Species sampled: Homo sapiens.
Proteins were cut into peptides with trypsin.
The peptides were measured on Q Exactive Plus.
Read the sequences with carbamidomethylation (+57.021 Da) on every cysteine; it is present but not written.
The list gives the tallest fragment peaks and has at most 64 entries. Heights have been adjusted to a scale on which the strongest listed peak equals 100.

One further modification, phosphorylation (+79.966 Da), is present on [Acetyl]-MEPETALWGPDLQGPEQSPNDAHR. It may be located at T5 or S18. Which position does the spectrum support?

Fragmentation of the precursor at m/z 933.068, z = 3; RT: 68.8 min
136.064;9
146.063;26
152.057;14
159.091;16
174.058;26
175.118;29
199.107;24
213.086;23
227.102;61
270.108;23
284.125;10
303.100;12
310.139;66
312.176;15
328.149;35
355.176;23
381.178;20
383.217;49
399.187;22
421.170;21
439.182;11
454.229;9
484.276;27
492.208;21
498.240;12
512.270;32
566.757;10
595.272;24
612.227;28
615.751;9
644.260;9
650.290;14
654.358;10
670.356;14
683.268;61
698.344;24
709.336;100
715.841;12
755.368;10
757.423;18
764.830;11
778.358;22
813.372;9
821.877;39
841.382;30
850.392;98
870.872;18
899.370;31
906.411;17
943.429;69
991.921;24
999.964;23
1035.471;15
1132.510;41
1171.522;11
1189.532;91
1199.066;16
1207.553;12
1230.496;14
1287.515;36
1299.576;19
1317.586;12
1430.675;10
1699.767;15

Compatible with y15^2+ at 870.872, y16^2+ at 899.370 and y11 at 1287.515: S18. Not compatible: T5. S18 bears the modification, and the peptide is [Acetyl]-MEPETALWGPDLQGPEQS[Phospho]PNDAHR.

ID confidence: secure
Annotation: 175.118 (y1) | 312.176 (y2) | 383.217 (y3) | 498.240 (y4) | 709.336 (y6) | 355.176 (y6^2+) | 1230.496 (y10) | 615.751 (y10^2+) | 1287.515 (y11) | 644.260 (y11^2+) | 764.830 (y13^2+) | 870.872 (y15^2+) | 899.370 (y16^2+) | 174.058 (b1) | 303.100 (b2) | 778.358 (y7-H3PO4) | 906.411 (y8-H3PO4) | 1035.471 (y9-H3PO4) | 1132.510 (y10-H3PO4) | 566.757 (y10-H3PO4^2+) | 1189.532 (y11-H3PO4) | 595.272 (y11-H3PO4^2+) | 1317.586 (y12-H3PO4) | 1430.675 (y13-H3PO4) | 715.841 (y13-H3PO4^2+) | 821.877 (y15-H3PO4^2+) | 1699.767 (y16-H3PO4) | 850.392 (y16-H3PO4^2+) | 943.429 (y17-H3PO4^2+) | 999.964 (y18-H3PO4^2+) | 1199.066 (y22-H3PO4^2+) | 612.227 (b5-H2O) | 683.268 (b6-H2O) | 146.063 (a1) | 199.107 (int EP-CO) | 213.086 (int PD) | 227.102 (int EP) | 270.108 (int GPD) | 284.125 (int GPE) | 310.139 (int PET-H2O) | 328.149 (int PET) | 399.187 (int PETA) | 454.229 (int PDLQ) | 512.270 (int PETAL) | 159.091 (W immonium)